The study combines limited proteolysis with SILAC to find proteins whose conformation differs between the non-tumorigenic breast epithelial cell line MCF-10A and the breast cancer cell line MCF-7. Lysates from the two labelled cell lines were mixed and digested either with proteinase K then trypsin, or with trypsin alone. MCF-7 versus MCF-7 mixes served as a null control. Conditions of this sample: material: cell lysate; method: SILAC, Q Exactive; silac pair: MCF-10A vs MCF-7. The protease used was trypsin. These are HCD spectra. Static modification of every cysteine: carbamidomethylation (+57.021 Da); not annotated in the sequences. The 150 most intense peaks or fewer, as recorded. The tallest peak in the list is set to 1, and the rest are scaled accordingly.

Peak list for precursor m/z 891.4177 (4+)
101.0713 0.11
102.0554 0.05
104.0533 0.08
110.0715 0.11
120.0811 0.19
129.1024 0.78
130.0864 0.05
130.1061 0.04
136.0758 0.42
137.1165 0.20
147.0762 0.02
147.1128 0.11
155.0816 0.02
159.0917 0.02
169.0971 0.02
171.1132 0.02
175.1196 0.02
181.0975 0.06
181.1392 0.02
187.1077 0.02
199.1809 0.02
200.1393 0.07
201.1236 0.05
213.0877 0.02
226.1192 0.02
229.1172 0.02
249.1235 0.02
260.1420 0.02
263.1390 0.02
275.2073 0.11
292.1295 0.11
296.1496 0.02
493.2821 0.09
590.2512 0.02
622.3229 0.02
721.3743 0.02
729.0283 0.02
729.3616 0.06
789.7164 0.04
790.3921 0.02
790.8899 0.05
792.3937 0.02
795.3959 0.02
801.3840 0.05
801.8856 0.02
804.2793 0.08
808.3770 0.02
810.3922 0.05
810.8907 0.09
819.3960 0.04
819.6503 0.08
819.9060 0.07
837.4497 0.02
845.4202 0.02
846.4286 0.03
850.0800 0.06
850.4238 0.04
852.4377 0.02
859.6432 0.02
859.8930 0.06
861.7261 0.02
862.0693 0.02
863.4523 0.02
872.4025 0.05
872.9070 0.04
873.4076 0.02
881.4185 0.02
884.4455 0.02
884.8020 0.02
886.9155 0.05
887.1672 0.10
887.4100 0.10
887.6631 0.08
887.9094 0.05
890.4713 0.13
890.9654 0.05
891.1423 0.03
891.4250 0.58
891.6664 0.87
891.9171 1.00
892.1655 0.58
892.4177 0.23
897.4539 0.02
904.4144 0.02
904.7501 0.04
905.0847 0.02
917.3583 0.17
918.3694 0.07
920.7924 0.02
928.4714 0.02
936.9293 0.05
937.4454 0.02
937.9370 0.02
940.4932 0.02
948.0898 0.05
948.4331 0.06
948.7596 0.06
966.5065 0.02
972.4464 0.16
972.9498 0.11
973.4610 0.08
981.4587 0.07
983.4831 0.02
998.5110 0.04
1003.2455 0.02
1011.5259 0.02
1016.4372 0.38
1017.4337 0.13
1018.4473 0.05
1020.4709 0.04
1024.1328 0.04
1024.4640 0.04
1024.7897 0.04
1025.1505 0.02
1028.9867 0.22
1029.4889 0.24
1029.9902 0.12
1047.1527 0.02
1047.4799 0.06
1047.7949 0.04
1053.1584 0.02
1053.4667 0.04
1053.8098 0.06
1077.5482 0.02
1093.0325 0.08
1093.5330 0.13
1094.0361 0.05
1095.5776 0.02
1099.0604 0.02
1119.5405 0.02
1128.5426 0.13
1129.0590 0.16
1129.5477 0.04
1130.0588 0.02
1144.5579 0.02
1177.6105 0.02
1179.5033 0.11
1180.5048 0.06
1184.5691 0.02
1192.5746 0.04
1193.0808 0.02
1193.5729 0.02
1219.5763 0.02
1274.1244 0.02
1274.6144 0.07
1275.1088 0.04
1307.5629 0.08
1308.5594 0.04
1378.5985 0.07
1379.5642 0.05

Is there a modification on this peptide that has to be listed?
Yes, it is modified: acetylation on the N-terminus.

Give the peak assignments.
y(1) +K 147.1128, y(2) +K 275.2073, y(4) +SM 493.2821, y(5) +E 622.3229, y(7) +MV 852.4377, y(8) +E 981.4587, y(13)++ 808.3770, y(14)++ +Q 872.4025, y(15)++ +E 936.9293, y(16)++ +A 972.4464, y(17)++ +L 1028.9867, y(18)++ +K 1093.0325, y(18)+++ 729.0283, y(19)++ +A 1128.5426, y(20)++ +Q 1192.5746, y(20)+++ 795.3959, y(21)++ +Y 1274.1244, y(27)++++ 819.3960, b(6) 804.2793, b(7) +L 917.3583, b(8) +V 1016.4372, b(9) +Y 1179.5033, b(9)++ 590.2512, b(10) +Q 1307.5629, b(11) +A 1378.5985, b(13)++ +KL 810.3922, b(22)+++ 904.4144, b(23)+++ +M 948.0898, b(25)+++ +VE 1024.1328, b(26)+++ +S 1053.1584, y(1)-H2O 129.1024, y(1)-NH3 130.0864, y(17)-NH3++ 1020.4709, y(19)-H2O++ 1119.5405, b(13)-H2O++ 801.3840, precursor-H2O++++ 886.9155, precursor-NH3++++ 887.1672, precursor++++ 891.4250, internal AK 200.1393, internal DL-CO 201.1236, internal DL 229.1172, internal MK 260.1420, internal VY 263.1390, internal YQ 292.1295, immonium Q 101.0713, immonium E 102.0554, immonium M 104.0533, immonium Y 136.0758, y(1)-H2O isotope 130.1061, b(13)-H2O++ isotope 801.8856, b(13)++ isotope 810.8907, y(27)++++ isotope 819.6503, y(27)++++ 2nd isotope 819.9060, y(14)++ isotope 872.9070, y(14)++ 2nd isotope 873.4076, precursor-NH3++++ isotope 887.4100, precursor-NH3++++ 2nd isotope 887.6631, precursor-NH3++++ 3rd isotope 887.9094, b(22)+++ isotope 904.7501, b(22)+++ 2nd isotope 905.0847, b(7) isotope 918.3694, y(16)++ isotope 972.9498, b(8) isotope 1017.4337, b(25)+++ isotope 1024.4640, b(25)+++ 2nd isotope 1024.7897, y(17)++ isotope 1029.4889, y(17)++ 2nd isotope 1029.9902, y(18)++ isotope 1093.5330, y(18)++ 2nd isotope 1094.0361, b(9) isotope 1180.5048, y(20)++ isotope 1193.0808, y(20)++ 2nd isotope 1193.5729, b(10) isotope 1308.5594

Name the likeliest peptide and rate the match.
[+42.0106]-MDDREDLVYQAKLAEQAERYDEMVESMKK (very high)